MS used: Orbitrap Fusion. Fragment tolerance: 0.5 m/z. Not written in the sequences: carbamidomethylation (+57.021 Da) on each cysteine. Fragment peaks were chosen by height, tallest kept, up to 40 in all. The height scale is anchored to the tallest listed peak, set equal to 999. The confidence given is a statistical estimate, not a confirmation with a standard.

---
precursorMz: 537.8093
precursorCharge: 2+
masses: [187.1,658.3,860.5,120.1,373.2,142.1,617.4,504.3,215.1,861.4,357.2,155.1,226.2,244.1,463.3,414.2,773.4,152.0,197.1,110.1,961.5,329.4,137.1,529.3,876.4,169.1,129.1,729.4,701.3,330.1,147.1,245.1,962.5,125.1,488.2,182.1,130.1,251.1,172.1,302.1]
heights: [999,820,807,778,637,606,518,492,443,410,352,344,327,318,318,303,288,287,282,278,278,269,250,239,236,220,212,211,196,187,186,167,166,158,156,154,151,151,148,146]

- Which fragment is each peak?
  y_1 +K[Label:13C(6)15N(2)] (155.1); y_2 +A (226.2); y_3 +F (373.2); y_4 +M (504.3); y_5 +L (617.4); y_7 +GV (773.4); y_8 +S (860.5); y_9 +T (961.5); b_2 +LT (215.1); b_3 +S (302.1); y_1-H2O (137.1); b_2-H2O (197.1); a_2 (187.1); immonium F (120.1); y_8 iso1 (861.4); y_9 iso1 (962.5)

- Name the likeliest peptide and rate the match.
  LTSGVLMFAK[Label:13C(6)15N(2)]
Assignment confidence: confident

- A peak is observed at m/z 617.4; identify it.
  m/z 617.4 = y_5; the last 5 residues (LMFAK), charge 1+.

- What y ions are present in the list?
  y1, y2, y3, y4, y5, y7, y8 and y9.

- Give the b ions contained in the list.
  b2 and b3.